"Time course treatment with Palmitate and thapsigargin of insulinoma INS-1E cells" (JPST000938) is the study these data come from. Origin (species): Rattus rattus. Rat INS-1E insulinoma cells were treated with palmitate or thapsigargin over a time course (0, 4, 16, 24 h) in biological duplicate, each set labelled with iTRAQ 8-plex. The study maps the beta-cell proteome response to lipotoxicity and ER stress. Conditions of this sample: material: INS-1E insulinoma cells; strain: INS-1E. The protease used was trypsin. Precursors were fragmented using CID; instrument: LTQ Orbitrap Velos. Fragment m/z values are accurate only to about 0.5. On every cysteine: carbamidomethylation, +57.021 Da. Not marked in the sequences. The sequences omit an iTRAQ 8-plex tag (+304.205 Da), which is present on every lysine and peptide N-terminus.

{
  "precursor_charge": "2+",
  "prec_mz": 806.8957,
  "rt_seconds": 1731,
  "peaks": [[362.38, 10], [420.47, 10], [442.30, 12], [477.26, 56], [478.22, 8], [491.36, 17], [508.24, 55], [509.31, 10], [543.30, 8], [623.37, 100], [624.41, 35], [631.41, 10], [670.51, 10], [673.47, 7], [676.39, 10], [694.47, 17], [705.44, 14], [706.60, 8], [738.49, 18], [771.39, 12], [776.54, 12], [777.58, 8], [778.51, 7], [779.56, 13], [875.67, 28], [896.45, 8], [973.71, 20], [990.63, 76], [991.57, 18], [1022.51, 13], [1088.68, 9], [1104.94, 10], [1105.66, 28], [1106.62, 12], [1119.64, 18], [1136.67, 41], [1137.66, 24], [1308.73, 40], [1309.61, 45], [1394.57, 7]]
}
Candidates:
- GDNNAVDDRGLY (very high, 99%)
Molecular formula: C60[13C]7H105N20[15N]O25
Monoisotopic mass: 1611.7796 Da
Backbone bonds with an ion: 9 of 11
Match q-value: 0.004
Cleavage: one end was not made by the enzyme
Identified fragments: 362.38 (b1+), 477.26 (b2+), 478.22 (b2+ M+1), 491.36 (y4-NH3+), 508.24 (y4+), 509.31 (y4+ M+1), 623.37 (y5+), 624.41 (y5+ M+1), 631.41 (b9++), 705.44 (b4+), 706.60 (b4+ M+1), 738.49 (y6+), 776.54 (b5+), 875.67 (b6+), 990.63 (b7+), 991.57 (b7+ M+1), 1022.51 (y9+), 1088.68 (b8-NH3+), 1105.66 (b8+), 1106.62 (b8+ M+1), 1119.64 (y10-NH3+), 1136.67 (y10+), 1137.66 (y10+ M+1)